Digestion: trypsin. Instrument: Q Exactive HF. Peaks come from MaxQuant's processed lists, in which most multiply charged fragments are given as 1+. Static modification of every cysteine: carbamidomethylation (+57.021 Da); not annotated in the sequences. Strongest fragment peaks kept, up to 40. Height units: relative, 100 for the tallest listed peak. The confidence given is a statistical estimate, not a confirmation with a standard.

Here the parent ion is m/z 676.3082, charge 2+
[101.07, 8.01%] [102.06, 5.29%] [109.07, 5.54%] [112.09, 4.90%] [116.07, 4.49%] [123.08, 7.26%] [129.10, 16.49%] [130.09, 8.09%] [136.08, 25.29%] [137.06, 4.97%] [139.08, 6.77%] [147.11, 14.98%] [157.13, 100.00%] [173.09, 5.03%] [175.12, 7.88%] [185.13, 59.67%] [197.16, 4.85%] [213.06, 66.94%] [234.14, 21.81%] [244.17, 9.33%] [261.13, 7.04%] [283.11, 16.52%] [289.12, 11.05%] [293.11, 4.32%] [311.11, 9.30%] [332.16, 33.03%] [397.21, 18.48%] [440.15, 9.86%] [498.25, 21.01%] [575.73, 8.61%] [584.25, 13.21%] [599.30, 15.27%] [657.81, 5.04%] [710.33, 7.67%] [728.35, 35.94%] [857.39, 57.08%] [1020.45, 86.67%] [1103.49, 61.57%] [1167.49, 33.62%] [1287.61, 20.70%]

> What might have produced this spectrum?
AIM(ox)YEETTYSK
Chance of being right: 0.99
Alternatives: nothing close

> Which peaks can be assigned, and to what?
157.13 -> a2 | 1020.45 -> y8 | 1103.49 -> y9-CH4SO | 185.13 -> b2 | 857.39 -> y7 | 728.35 -> y6 | 1167.49 -> y9 | 332.16 -> b3 | 136.08 -> imm Y | 234.14 -> y2 | 498.25 -> y4 | 397.21 -> y3 | 283.11 -> internal M(ox)Y-CO | 129.10 -> y1-H2O | 599.30 -> y5 | 147.11 -> y1 | 584.25 -> y9++ | 440.15 -> internal M(ox)YE | 311.11 -> internal M(ox)Y | 575.73 -> y9-NH3++ | 130.09 -> y1-NH3 | 710.33 -> y6-H2O | 261.13 -> internal IM(ox) | 102.06 -> imm E | 293.11 -> internal YE